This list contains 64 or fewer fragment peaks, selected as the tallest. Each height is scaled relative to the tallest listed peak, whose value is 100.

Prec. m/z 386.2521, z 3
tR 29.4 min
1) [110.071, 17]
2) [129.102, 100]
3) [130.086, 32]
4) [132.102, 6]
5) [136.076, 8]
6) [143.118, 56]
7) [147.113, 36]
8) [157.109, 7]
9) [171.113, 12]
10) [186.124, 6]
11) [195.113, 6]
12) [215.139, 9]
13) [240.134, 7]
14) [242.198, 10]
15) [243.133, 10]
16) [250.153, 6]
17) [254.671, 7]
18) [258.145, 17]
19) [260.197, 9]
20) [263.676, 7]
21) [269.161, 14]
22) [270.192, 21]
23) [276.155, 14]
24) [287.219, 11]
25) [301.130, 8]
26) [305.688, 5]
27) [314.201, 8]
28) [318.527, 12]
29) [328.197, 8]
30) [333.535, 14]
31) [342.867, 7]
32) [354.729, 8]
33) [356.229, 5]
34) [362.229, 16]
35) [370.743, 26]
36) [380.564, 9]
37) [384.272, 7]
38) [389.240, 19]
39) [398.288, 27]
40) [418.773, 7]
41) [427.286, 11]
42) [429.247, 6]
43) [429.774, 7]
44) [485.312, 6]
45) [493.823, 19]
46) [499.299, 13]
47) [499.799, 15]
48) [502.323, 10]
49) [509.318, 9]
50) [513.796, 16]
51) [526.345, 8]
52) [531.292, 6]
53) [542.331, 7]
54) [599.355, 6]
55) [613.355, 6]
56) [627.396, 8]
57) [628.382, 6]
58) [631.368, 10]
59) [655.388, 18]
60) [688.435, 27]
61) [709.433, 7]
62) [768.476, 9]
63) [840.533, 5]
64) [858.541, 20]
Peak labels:
| m/z | ion |
|---|---|
| 147.113 | y1 +K |
| 260.197 | y2 +L |
| 688.435 | y7 |
| 858.541 | y9 +GI |
| 429.774 | y9^2 |
| 493.823 | y10^2 +K |
| 171.113 | b2 +AV |
| 356.229 | b4 +KG |
| 129.102 | y1-H2O |
| 130.086 | y1-NH3 |
| 840.533 | y9-H2O |
| 485.312 | y10-NH3^2 |
| 143.118 | a2 |
| 240.134 | int. IGS-H2O |
| 258.145 | int. IGS |
Candidates, best first: {"AVKGIGSGKVLK": "99%"}
Modified residues: none; Chemical formula: C52H97N15O14; Cleavages seen: 6 of 11; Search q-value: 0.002; Residues whose order the peaks leave open: A1-V2, G6-V10

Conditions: The sample was obtained from Homo sapiens. Sample details: extract: HLA-I bound peptides (immunoprecipitation). No digest: the peptides were measured without adding a protease. Which instrument and fragmentation? Orbitrap Fusion Lumos and HCD.